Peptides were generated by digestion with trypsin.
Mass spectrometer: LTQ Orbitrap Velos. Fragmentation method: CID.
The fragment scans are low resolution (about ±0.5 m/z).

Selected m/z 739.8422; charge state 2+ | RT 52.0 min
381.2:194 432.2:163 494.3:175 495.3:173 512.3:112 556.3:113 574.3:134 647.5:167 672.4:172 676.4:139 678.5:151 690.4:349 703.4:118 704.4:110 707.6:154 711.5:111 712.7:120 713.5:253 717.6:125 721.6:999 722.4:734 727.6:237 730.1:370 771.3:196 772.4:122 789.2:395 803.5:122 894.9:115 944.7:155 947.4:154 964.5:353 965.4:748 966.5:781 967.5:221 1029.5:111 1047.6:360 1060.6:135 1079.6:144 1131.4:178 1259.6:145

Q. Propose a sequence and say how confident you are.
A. TNDTPM[Oxidation]IGTLAGANS, probability 0.98

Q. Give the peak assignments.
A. [(789.2, "b7"), (1047.6, "y11"), (690.4, "y8"), (771.3, "b7-H2O"), (1131.4, "b11"), (432.2, "b4"), (947.4, "b9"), (1259.6, "b13"), (676.4, "b6"), (1060.6, "b10"), (772.4, "b7-H2O isotope"), (803.5, "y9"), (512.3, "b5-NH3"), (1029.5, "y11-H2O")]